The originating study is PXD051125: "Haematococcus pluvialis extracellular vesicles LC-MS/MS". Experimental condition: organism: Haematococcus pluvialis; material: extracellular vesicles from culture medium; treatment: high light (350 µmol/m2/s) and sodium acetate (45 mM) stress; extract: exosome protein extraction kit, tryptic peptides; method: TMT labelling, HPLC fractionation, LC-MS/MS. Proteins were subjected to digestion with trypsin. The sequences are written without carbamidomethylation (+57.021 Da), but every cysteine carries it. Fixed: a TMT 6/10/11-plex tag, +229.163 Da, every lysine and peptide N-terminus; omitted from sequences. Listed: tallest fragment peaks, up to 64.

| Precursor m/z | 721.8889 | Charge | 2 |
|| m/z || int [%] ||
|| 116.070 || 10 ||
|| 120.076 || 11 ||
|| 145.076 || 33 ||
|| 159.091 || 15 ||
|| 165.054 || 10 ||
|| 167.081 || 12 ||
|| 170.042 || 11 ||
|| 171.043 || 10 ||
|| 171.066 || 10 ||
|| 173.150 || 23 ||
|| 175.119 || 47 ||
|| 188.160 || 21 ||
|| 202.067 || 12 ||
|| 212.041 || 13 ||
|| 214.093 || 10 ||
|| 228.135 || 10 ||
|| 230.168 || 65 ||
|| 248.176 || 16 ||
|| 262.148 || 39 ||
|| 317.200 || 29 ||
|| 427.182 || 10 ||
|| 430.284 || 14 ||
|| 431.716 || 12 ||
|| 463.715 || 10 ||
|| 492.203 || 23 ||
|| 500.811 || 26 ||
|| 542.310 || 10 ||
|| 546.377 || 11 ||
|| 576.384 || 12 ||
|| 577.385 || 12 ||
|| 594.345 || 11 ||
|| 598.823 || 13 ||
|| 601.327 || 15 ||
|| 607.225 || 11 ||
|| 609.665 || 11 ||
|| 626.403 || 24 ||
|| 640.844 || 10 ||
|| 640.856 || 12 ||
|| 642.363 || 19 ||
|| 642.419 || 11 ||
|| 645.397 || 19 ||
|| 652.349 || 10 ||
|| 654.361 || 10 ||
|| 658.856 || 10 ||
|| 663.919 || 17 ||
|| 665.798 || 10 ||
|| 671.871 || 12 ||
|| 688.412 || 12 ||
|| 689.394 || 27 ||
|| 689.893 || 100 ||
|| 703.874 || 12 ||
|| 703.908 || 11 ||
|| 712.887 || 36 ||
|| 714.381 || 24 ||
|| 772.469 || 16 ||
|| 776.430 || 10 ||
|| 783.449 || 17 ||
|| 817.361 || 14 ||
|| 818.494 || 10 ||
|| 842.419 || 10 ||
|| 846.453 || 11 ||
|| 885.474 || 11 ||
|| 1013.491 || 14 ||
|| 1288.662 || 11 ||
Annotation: y1 +R = 175.119, y2 +S = 262.148, y4 +DD = 492.203, y5 +D = 607.225, y7 +PL = 817.361, y9 +PV = 1013.491, b1 +S = 317.200, b2 +L = 430.284, b4 +PV = 626.403, parent-H2O^2 = 712.887, whole tag = 230.168
Rank 1: SLPVPLDDDSR, probability 99%
Calculated monoisotopic mass: 1441.7616 Da | Error: +1.2 ppm | Explained intensity: 28% | Peptide ends: one end was not made by the enzyme